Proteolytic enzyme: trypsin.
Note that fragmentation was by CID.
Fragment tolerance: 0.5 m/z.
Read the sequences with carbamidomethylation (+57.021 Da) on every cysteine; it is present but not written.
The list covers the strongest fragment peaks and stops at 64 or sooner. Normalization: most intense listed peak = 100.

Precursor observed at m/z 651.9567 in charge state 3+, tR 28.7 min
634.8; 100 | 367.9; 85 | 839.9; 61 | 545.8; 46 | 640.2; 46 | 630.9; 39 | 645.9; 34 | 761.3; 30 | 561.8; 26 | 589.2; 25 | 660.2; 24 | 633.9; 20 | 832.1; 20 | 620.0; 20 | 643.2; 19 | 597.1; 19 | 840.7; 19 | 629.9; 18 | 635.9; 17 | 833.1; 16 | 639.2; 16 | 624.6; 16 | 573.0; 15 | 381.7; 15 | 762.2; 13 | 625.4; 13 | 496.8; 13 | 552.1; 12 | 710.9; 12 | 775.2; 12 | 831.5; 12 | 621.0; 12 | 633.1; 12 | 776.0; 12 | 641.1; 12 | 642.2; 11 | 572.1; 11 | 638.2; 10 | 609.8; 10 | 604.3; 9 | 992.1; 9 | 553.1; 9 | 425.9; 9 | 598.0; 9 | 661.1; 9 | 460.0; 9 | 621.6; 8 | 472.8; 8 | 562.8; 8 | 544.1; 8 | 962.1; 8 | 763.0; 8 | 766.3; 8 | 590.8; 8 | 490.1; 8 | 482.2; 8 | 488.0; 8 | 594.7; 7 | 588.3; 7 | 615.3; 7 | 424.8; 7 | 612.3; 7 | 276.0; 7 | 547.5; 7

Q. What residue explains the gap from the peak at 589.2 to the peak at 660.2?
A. The residue mass of alanine (A) is 71.0, which matches the gap of 71.0.

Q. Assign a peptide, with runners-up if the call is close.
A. M(ox)QEENKDACATAEALEK
Conf.: firm

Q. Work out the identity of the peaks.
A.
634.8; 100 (n/a) | 367.9; 85 (n/a) | 839.9; 61 (y15^2+ or b15^2+) | 545.8; 46 (n/a) | 640.2; 46 (n/a) | 630.9; 39 (n/a) | 645.9; 34 (parent-H2O^3+) | 761.3; 30 (y7) | 561.8; 26 (b9^2+) | 589.2; 25 (y5) | 660.2; 24 (y6) | 633.9; 20 (n/a) | 832.1; 20 (y8) | 620.0; 20 (n/a) | 643.2; 19 (y6-NH3) | 597.1; 19 (n/a) | 840.7; 19 (n/a) | 629.9; 18 (n/a) | 635.9; 17 (n/a) | 833.1; 16 (n/a) | 639.2; 16 (n/a) | 624.6; 16 (n/a) | 573.0; 15 (n/a) | 381.7; 15 (n/a) | 762.2; 13 (y7 13C) | 625.4; 13 (n/a) | 496.8; 13 (y9^2+) | 552.1; 12 (n/a) | 710.9; 12 (y13^2+) | 775.2; 12 (y14^2+) | 831.5; 12 (n/a) | 621.0; 12 (n/a) | 633.1; 12 (n/a) | 776.0; 12 (n/a) | 641.1; 12 (n/a) | 642.2; 11 (n/a) | 572.1; 11 (y5-NH3) | 638.2; 10 (n/a) | 609.8; 10 (n/a) | 604.3; 9 (n/a) | 992.1; 9 (n/a) | 553.1; 9 (n/a) | 425.9; 9 (n/a) | 598.0; 9 (n/a) | 661.1; 9 (y6 13C) | 460.0; 9 (y4) | 621.6; 8 (n/a) | 472.8; 8 (n/a) | 562.8; 8 (n/a) | 544.1; 8 (n/a) | 962.1; 8 (b8) | 763.0; 8 (n/a) | 766.3; 8 (y14-H2O^2+) | 590.8; 8 (n/a) | 490.1; 8 (n/a) | 482.2; 8 (n/a) | 488.0; 8 (n/a) | 594.7; 7 (n/a) | 588.3; 7 (b10-H2O^2+) | 615.3; 7 (n/a) | 424.8; 7 (n/a) | 612.3; 7 (n/a) | 276.0; 7 (n/a) | 547.5; 7 (n/a)

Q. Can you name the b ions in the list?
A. b8 and b9.

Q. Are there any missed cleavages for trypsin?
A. Missed sites: 1, after K6.

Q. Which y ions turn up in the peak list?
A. y4, y5, y6, y7, y8, y9, y13 and y14.